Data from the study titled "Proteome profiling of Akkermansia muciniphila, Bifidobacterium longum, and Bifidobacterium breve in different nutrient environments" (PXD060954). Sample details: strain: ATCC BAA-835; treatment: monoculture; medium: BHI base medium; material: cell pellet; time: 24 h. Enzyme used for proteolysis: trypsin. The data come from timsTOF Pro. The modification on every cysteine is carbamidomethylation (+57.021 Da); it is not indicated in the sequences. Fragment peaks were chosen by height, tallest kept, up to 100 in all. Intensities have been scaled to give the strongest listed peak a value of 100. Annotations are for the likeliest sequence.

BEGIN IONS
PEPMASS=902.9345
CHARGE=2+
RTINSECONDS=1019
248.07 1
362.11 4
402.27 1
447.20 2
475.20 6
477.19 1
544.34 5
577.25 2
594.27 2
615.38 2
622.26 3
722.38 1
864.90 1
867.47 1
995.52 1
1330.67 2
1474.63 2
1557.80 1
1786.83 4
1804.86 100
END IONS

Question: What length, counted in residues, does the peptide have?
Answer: Residues: 17.

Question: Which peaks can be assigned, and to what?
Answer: 402.27 [y4+], 544.34 [y6+], 615.38 [y7+], 867.47 [y9+], 995.52 [y10+], 1330.67 [y13+], 722.38 [y14++], 1557.80 [y15+], 248.07 [b2+], 362.11 [b3+], 475.20 [b4+], 622.26 [b5+], 1474.63 [b14+], 447.20 [a4+], 1804.86 [precursor+]

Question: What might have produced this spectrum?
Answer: SCNIFSTQDHAAAAIAK, 0.99

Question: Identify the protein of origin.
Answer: Adenosylhomocysteinase (ahcY, B2UR10), residues 79 to 95.

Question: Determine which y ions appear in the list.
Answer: y4, y6, y7, y9, y10, y13, y14 and y15.

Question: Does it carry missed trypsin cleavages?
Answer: Count: 0.

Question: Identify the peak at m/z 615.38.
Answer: The peak at m/z 615.38 is the ion y7+, which here means the last 7 residues (AAAAIAK), charge 1+.